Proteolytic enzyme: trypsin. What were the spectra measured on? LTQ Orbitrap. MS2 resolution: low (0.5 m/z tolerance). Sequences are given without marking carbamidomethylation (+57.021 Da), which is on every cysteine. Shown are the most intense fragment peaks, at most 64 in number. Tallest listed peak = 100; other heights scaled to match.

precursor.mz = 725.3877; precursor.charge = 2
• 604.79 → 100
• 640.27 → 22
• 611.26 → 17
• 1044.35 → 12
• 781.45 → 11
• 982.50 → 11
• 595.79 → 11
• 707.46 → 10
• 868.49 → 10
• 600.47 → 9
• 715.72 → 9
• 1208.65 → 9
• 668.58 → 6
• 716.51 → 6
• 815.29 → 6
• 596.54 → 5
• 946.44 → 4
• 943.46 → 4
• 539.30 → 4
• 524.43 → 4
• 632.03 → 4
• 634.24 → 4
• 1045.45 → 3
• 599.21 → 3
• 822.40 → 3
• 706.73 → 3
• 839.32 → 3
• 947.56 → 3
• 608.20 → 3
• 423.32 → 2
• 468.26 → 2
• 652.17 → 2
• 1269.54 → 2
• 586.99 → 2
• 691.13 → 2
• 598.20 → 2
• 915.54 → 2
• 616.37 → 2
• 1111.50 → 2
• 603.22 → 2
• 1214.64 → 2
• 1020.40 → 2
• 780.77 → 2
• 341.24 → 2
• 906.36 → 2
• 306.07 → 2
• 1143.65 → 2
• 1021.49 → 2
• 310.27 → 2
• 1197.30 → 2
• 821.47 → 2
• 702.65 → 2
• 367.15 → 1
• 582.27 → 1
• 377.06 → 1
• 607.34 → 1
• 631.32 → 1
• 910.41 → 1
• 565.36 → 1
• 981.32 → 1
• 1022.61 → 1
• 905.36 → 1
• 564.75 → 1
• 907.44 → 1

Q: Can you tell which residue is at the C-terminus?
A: It is arginine (R).

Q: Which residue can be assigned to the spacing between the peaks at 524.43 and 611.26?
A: The two peaks differ by 86.83; this matches serine (S), residue mass 87.03.

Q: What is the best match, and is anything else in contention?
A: LGAPENSGISTLER[+6.0201]
Confidence in the match: 99%
Not ruled out: nothing close

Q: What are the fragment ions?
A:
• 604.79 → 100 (y11²⁺)
• 640.27 → 22 (y12²⁺)
• 611.26 → 17 (y5)
• 1044.35 → 12 (none)
• 781.45 → 11 (y7)
• 982.50 → 11 (y9)
• 595.79 → 11 (y11-H2O²⁺)
• 707.46 → 10 (y6-NH3)
• 868.49 → 10 (y8)
• 600.47 → 9 (none)
• 715.72 → 9 (none)
• 1208.65 → 9 (y11)
• 668.58 → 6 (none)
• 716.51 → 6 (none)
• 815.29 → 6 (none)
• 596.54 → 5 (none)
• 946.44 → 4 (none)
• 943.46 → 4 (none)
• 539.30 → 4 (none)
• 524.43 → 4 (y4)
• 632.03 → 4 (none)
• 634.24 → 4 (none)
• 1045.45 → 3 (none)
• 599.21 → 3 (none)
• 822.40 → 3 (b9-NH3)
• 706.73 → 3 (none)
• 839.32 → 3 (b9)
• 947.56 → 3 (none)
• 608.20 → 3 (none)
• 423.32 → 2 (y3)
• 468.26 → 2 (b5)
• 652.17 → 2 (none)
• 1269.54 → 2 (b13)
• 586.99 → 2 (none)
• 691.13 → 2 (none)
• 598.20 → 2 (none)
• 915.54 → 2 (none)
• 616.37 → 2 (none)
• 1111.50 → 2 (none)
• 603.22 → 2 (none)
• 1214.64 → 2 (none)
• 1020.40 → 2 (none)
• 780.77 → 2 (none)
• 341.24 → 2 (none)
• 906.36 → 2 (none)
• 306.07 → 2 (none)
• 1143.65 → 2 (none)
• 1021.49 → 2 (none)
• 310.27 → 2 (none)
• 1197.30 → 2 (none)
• 821.47 → 2 (none)
• 702.65 → 2 (none)
• 367.15 → 1 (none)
• 582.27 → 1 (none)
• 377.06 → 1 (none)
• 607.34 → 1 (none)
• 631.32 → 1 (none)
• 910.41 → 1 (none)
• 565.36 → 1 (none)
• 981.32 → 1 (none)
• 1022.61 → 1 (none)
• 905.36 → 1 (none)
• 564.75 → 1 (none)
• 907.44 → 1 (none)

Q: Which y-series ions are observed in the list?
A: y3, y4, y5, y7, y8, y9, y11 and y12.

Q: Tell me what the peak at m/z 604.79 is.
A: The identity of the m/z 604.79 peak is y11²⁺: the last 11 residues (PENSGISTLER), charge 2+.

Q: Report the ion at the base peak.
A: The ion y11²⁺ accounts for m/z 604.79: the last 11 residues (PENSGISTLER), charge 2+.

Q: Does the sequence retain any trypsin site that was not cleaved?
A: Missed cleavages: none.